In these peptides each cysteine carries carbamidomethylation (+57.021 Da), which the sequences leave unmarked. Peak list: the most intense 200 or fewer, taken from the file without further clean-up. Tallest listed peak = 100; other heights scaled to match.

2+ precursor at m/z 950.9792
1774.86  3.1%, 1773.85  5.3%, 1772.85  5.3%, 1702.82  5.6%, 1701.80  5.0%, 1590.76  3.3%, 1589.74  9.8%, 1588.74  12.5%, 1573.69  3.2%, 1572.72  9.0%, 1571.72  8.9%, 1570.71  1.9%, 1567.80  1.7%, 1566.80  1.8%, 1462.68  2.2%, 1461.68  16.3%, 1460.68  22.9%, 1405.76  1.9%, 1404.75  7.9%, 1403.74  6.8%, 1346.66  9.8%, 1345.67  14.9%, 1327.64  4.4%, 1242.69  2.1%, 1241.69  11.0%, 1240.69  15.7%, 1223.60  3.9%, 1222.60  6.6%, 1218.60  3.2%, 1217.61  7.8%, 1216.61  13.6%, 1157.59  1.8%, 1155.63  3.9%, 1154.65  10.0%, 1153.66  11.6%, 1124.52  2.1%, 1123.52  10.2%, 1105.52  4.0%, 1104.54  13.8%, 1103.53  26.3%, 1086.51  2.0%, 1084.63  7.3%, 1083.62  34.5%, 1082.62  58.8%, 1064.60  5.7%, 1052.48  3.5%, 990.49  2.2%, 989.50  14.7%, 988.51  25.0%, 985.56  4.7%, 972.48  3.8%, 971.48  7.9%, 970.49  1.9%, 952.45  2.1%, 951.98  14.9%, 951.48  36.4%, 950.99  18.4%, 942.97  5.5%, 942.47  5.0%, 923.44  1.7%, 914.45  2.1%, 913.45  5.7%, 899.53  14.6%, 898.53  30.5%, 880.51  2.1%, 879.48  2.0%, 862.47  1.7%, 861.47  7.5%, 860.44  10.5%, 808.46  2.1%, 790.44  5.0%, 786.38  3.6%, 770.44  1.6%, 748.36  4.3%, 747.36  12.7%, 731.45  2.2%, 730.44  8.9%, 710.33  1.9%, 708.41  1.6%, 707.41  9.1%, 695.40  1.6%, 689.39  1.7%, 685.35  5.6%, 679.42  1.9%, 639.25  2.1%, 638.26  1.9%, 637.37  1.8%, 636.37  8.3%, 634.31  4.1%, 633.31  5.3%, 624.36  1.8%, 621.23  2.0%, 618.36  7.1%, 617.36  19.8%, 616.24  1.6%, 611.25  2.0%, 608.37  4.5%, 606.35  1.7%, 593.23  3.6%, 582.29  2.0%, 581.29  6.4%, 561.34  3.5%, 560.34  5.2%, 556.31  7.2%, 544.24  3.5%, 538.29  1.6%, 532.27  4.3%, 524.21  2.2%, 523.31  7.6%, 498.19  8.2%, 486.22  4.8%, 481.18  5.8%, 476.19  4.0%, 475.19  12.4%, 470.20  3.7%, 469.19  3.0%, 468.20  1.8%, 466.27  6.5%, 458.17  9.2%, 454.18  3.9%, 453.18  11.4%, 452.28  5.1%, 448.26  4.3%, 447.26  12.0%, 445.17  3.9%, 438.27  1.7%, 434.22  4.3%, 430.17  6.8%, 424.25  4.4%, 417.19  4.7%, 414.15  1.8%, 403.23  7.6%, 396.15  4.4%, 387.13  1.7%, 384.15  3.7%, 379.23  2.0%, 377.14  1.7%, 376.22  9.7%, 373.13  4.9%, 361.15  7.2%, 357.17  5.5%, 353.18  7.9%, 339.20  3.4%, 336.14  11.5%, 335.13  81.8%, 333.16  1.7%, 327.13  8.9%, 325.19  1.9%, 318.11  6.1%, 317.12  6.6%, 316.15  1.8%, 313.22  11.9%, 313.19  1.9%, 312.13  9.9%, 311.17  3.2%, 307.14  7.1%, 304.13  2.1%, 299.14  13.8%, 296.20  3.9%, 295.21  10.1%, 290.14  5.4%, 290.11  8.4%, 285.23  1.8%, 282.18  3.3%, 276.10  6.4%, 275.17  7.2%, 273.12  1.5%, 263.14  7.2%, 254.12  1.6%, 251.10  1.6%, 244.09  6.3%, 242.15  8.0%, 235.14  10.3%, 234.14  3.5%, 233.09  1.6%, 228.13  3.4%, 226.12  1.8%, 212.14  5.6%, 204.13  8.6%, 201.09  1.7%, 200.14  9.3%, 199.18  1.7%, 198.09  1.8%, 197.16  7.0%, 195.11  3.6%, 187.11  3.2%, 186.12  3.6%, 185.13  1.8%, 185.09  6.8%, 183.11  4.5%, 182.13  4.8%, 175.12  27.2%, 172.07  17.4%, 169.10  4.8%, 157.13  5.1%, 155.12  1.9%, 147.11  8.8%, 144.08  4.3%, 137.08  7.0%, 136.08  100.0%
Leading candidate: NGYYYSAPSPALGLATAGK
ID confidence: 99%
Also possible: nothing close
Modifications: none | Monoisotopic mass: 1899.9367 Da | Share of listed intensity explained: 45% | Observed mass: 1899.944 Da
Fragment matches:
136.08: Imm-Y
335.13: b3
1082.62: y12
1083.62: y12 13C
898.53: y10
617.36: y7
172.07: b2
1240.69: y14
899.53: y10 13C
299.14: internal-YY-CO
447.26: y5
1153.66: y13
336.14: b3 13C
1241.69: y14 13C
376.22: y4
327.13: internal-YY
730.44: y8
147.11: y1
204.13: y2
498.19: b4
242.15: internal-ALG
353.18: internal-APSP
1404.75: y15 13C
1084.63: y12 13C2
275.17: y3
307.14: a3
618.36: y7 13C
137.08: Imm-Y 13C
1403.74: y15
185.09: internal-PS
317.12: b3-H2O
466.27: internal-PSPAL
318.11: b3-NH3
481.18: b4-NH3
1064.60: y12-H2O
942.97: precursor-NH3 2+ 13C
560.34: y6
157.13: internal-AL-CO
452.28: internal-PALGL
942.47: precursor-NH3 2+
169.10: internal-AP
985.56: y11
144.08: a2
384.15: internal-GYY
470.20: a4
186.12: y2-H2O
561.34: y6 13C
339.20: internal-PALG
282.18: internal-PAL
187.11: y2-NH3
731.45: y8 13C
1242.69: y14 13C2
880.51: y10-H2O
1405.76: y15 13C2
185.13: internal-AL
1566.80: y16
1567.80: y16 13C
233.09: internal-YS-H2O
251.10: internal-YS

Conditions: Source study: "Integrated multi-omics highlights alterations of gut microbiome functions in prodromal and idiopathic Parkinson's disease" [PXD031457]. Multi-omics study (metagenomics, metatranscriptomics, metabolomics and metaproteomics) of fecal microbiomes from people with Parkinson's disease, people with idiopathic REM sleep behaviour disorder (a prodrome of Parkinson's disease) and healthy controls. These runs are label-free metaproteomics of stool samples, aimed at functional differences of the gut microbiome between the groups. Sample conditions: organism: human gut metagenome; material: feces. Proteins were cut into peptides with trypsin. Spectrometer: Q Exactive HF.